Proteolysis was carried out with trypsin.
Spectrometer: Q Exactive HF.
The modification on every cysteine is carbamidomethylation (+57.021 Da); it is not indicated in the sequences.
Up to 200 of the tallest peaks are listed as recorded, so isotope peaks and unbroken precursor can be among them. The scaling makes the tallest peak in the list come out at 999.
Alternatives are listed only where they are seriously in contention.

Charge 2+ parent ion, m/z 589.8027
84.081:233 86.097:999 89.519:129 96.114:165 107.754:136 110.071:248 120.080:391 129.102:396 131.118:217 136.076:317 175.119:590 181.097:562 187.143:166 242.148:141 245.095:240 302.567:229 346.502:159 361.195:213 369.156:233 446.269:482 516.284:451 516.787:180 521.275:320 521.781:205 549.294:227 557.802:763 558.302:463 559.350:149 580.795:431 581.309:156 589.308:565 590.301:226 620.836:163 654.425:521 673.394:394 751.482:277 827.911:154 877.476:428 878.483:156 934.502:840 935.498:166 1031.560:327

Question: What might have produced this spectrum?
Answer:
- M[Oxidation]PGGFNITAVR | confident, 99%

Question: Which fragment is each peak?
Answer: 175.119 y1 | 446.269 y4 | 559.350 y5 | 673.394 y6 | 877.476 y8 | 934.502 y9 | 1031.560 y10 | 516.284 y10++ | 245.095 b2 | 181.097 b2-CH4SO | 557.802 p-CH4SO++ | 580.795 p-H2O++ | 86.097 imm(L/I) | 120.080 imm(F) | 516.787 y10++ isotope | 558.302 p-CH4SO++ isotope | 878.483 y8 isotope | 935.498 y9 isotope